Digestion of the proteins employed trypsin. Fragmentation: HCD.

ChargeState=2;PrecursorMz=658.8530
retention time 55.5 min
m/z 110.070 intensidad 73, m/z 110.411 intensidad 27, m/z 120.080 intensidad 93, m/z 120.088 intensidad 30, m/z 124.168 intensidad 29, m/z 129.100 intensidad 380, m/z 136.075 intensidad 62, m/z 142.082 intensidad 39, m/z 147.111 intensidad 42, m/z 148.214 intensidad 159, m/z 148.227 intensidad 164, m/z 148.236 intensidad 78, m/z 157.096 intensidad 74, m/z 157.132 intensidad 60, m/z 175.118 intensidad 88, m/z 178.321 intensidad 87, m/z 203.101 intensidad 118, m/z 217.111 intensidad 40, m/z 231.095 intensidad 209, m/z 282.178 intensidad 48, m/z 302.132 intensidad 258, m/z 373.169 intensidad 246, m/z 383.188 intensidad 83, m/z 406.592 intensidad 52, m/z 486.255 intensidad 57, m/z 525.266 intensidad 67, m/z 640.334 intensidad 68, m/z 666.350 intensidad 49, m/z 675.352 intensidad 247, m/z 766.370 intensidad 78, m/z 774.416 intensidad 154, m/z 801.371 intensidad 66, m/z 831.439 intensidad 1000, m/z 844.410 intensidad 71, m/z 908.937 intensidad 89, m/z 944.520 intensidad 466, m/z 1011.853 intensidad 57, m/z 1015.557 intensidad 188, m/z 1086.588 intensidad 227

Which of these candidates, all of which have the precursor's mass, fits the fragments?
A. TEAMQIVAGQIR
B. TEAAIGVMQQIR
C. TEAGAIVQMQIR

(B)

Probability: 99%
Marked peaks: 831.439 is y_7; 944.520 is y_8; 129.100 is internal-GV-CO; 302.132 is b_3; 675.352 is y_5; 373.169 is b_4; 1086.588 is y_10; 231.095 is b_2; 1015.557 is y_9; 774.416 is y_6; 203.101 is a_2; 175.118 is y_1; 157.096 is internal-GV; 525.266 is b_6-H2O; 486.255 is b_5